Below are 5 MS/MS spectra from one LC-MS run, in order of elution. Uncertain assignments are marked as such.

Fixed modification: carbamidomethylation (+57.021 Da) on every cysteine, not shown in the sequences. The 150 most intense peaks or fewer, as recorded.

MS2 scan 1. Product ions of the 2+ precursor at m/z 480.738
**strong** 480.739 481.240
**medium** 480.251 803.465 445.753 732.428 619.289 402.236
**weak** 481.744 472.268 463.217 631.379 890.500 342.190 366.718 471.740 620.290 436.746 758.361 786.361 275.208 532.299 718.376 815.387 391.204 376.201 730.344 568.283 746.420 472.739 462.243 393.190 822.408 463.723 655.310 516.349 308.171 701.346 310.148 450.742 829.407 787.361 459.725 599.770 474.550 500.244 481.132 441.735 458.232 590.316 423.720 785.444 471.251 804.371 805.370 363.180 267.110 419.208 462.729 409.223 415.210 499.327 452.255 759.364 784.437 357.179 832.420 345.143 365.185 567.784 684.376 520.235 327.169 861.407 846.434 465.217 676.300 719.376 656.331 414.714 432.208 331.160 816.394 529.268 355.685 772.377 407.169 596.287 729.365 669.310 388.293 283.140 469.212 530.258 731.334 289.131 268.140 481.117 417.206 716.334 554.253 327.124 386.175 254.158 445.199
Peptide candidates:
  GAGRPESMR (more likely than not)
Measured neutral mass: 959.461 Da
Assigned peaks: y2-NH3+ at 289.131; y5++ at 310.148; b4+ at 342.190; y3+ at 393.190; precursor-H2O++ at 471.740; precursor++ at 480.739; precursor++ M+1 at 481.240; precursor++ M+2 at 481.744; b6+ at 568.283; y5+ at 619.289; y5+ M+1 at 620.290; b7+ at 655.310; y6-NH3+ at 758.361; y6-NH3+ M+1 at 759.364; b8+ at 786.361; b8+ M+1 at 787.361; y7-NH3+ at 815.387; y7-NH3+ M+1 at 816.394; y7+ at 832.420

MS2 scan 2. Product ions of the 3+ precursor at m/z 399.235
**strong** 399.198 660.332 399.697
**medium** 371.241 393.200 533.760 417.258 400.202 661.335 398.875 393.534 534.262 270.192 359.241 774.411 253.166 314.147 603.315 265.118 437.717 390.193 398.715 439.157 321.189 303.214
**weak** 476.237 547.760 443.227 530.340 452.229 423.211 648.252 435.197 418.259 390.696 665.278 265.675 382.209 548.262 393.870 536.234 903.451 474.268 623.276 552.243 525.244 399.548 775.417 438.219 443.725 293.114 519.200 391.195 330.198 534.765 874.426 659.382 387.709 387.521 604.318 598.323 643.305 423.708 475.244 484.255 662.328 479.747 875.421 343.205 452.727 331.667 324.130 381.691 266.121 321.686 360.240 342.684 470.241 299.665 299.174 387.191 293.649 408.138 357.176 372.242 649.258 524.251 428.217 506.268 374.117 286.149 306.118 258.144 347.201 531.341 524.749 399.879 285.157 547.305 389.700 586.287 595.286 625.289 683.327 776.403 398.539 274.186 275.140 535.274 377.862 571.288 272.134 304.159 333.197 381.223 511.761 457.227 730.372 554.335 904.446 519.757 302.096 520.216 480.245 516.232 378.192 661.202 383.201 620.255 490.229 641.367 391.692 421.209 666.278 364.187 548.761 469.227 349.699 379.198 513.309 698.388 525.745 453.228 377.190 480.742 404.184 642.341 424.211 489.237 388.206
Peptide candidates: none found
Measured neutral mass: 1194.683 Da
Seems to contain ions of: KYEDEINKR (3+, m/z 398.87): y2+ at 303.214; y3+ at 417.258; b3+ at 421.209; y4+ at 530.340; b4+ at 536.234; y5+ at 659.382; b5+ at 665.278; y6+ at 774.411; y7+ at 903.451

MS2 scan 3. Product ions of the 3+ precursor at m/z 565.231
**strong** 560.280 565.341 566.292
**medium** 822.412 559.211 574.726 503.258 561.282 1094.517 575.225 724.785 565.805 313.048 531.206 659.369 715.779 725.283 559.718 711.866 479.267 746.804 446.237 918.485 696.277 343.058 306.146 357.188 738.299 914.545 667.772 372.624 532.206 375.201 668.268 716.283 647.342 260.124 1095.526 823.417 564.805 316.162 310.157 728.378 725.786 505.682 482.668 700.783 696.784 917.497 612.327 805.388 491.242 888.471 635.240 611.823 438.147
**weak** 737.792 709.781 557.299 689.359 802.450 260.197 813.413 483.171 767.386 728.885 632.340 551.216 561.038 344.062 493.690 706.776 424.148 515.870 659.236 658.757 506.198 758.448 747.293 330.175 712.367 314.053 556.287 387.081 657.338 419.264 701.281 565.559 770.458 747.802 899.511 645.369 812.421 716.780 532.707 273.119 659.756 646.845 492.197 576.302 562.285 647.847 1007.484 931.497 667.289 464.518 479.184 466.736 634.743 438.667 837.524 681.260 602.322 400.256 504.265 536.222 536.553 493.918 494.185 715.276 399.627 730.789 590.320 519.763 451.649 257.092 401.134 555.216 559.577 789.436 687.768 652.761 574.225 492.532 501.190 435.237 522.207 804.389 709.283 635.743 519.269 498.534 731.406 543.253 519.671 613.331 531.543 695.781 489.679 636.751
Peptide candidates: unknown
Measured neutral mass: 1692.671 Da

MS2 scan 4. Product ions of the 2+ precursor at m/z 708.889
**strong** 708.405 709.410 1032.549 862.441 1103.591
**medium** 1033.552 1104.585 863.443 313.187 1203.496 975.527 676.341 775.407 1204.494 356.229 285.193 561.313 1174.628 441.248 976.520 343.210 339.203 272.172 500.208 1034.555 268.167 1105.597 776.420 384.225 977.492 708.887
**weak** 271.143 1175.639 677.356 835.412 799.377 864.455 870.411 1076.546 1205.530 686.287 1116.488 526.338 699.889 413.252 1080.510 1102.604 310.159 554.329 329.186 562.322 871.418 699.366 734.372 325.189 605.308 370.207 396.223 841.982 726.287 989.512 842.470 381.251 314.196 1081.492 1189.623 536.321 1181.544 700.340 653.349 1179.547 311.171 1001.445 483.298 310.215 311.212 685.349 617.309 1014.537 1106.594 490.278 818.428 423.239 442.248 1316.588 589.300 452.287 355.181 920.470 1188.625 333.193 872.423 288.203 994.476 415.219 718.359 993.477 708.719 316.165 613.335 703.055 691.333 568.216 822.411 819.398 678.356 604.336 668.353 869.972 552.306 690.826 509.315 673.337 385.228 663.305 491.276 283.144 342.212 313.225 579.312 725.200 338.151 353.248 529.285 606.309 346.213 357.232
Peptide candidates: not identified
Measured neutral mass: 1415.763 Da

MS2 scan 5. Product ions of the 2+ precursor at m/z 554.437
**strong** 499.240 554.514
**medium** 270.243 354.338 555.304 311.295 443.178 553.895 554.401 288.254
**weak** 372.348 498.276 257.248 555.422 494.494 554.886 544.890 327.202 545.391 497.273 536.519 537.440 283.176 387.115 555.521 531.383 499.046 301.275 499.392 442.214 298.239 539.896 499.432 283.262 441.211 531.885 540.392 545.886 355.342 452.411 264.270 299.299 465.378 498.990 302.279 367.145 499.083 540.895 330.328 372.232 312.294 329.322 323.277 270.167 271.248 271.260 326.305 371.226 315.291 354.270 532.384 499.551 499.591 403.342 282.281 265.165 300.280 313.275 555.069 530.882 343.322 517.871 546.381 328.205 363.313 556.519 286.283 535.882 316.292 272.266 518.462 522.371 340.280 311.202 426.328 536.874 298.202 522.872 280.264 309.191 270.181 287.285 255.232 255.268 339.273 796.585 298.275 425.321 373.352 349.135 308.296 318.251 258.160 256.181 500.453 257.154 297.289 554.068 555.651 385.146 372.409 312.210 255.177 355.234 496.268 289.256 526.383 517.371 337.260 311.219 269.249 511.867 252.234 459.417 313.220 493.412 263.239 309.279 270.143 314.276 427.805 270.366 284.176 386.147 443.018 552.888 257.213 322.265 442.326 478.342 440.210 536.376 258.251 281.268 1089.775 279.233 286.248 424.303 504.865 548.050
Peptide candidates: unknown
Measured neutral mass: 1106.859 Da

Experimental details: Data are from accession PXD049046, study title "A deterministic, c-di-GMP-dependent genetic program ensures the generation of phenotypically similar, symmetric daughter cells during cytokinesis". The sample was prepared from Myxococcus xanthus. Sample conditions: material: cells; treatment: biotin 100 µM and cephalexin 35 µg/ml; time: 4 h; medium: 1% CTT liquid medium; extract: streptavidin enrichment of biotinylated proteins, on-bead tryptic digest. Cleavage enzyme: trypsin. The peptide ions were fragmented by HCD; the mass spectrometer was Orbitrap Exploris 480.